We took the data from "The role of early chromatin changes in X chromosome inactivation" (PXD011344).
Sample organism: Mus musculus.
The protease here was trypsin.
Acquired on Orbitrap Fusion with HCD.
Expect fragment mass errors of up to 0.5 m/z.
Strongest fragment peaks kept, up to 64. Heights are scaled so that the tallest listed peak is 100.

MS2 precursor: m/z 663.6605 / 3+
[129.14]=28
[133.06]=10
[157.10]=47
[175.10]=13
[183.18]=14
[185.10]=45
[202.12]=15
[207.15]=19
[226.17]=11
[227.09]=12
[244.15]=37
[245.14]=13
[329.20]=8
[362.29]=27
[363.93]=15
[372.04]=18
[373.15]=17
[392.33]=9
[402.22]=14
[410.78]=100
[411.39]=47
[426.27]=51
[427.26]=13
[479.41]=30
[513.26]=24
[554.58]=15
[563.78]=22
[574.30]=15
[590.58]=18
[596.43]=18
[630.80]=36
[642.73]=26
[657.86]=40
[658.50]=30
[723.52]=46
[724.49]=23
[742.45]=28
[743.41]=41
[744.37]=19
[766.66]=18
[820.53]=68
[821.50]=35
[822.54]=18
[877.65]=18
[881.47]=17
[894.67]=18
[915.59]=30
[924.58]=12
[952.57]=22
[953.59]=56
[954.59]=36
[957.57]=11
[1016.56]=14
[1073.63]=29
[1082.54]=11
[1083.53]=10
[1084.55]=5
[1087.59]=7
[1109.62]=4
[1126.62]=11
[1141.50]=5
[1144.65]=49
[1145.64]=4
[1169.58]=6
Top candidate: SNGSLHTLAC(triox)HPPLSPGPR
Match probability: 0.90
Could also be: none
Modifications: trioxidation on C10 | Molecular formula: C83H133N27O28S | Precursor error: +3.1 ppm | Backbone bonds with an ion: 11 of 18 | Protein: NEDD4-binding protein 3 (N4bp3, Q8C7U1) | Protein positions: 141-159 | Taxon: Mus musculus | Residues whose order the peaks leave open: S1-N2, G3-H6, T7-L8, P13-L14, G17-P18
Ion assignments: y1-H2O 157.10, y1 175.10, b2-NH3 185.10, b2 202.12, y3 329.20, y7²⁺ 362.29, y8²⁺ 410.78, y4 426.27, y4 isotope 427.26, y9²⁺ 479.41, y5 513.26, b16³⁺ or y10²⁺ 554.58, y11²⁺ 590.58, b6 596.43, prec-H2O³⁺ 657.86, y7 723.52, y7 isotope 724.49, y8 820.53, y8 isotope 821.50, b9 881.47, y17²⁺ 894.67, y9 957.57, a11 1141.50, b11 1169.58